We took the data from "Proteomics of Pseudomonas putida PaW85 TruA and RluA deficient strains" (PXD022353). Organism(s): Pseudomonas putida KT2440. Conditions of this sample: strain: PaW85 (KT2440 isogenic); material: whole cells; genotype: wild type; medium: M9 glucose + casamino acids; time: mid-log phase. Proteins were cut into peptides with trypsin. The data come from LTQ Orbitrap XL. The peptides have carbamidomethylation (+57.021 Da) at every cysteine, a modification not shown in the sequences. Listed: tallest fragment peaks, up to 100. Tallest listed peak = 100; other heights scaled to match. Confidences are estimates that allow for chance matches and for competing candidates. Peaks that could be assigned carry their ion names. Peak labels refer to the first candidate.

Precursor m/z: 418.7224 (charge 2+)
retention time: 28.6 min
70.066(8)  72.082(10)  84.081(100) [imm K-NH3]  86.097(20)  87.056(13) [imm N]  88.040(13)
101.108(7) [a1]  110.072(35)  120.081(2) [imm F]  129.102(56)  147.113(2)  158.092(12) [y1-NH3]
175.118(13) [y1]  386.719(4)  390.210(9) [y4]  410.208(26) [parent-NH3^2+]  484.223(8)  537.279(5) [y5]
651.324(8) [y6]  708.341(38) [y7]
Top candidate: KGNFGSAR
Confidence in the match: 99%
Matched intensity: 60%
Organism: Pseudomonas putida
Measured neutral mass: 835.430 Da
Order not shown by the fragments: G5-A7